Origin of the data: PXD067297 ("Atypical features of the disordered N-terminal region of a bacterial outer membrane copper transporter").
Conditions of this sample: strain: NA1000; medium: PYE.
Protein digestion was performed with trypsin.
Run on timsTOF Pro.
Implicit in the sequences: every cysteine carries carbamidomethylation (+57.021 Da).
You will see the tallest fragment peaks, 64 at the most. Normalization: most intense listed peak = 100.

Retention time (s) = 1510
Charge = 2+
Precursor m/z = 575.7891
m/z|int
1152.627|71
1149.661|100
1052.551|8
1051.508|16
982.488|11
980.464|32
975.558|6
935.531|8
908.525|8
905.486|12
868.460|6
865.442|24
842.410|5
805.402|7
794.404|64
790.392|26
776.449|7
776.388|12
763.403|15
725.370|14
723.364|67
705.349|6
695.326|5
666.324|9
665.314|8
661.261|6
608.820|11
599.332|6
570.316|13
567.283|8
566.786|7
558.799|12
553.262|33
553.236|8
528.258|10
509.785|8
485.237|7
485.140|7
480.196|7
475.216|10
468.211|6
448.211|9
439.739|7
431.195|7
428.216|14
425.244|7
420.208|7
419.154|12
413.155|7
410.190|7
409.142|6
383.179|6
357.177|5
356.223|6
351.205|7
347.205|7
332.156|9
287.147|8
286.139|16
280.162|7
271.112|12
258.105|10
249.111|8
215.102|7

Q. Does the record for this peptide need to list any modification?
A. Yes, it carries deamidation on N9.

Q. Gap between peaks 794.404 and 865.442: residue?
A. The observed gap, 71.038, agrees with the residue mass of alanine (A), 71.037.

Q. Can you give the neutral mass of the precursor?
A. That works out to 1149.564 Da: (m/z − 1.00728) × 2.

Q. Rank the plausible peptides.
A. VADAAGLSN(+0.98)GFK
Reliability: 95%

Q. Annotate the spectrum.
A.
723.364: y7
794.404: y8
553.262: y5
980.464: y10
865.442: y9
1051.508: y11
286.139: b3
428.216: b5
776.388: y8-H2O
567.283: parent-NH3++
485.237: b6
566.786: parent-H2O++
351.205: y3
705.349: y7-H2O
357.177: b4

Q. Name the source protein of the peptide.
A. Undecaprenyl-phosphomannose:protein mannosyltransferase (CCNA_00209, A0A0H3C413), residues 364 to 375.

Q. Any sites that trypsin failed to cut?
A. Zero.

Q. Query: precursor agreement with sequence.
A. The theoretical m/z is 575.7906, which gives an error of -2.6 ppm.

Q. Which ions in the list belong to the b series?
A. b3, b4, b5 and b6.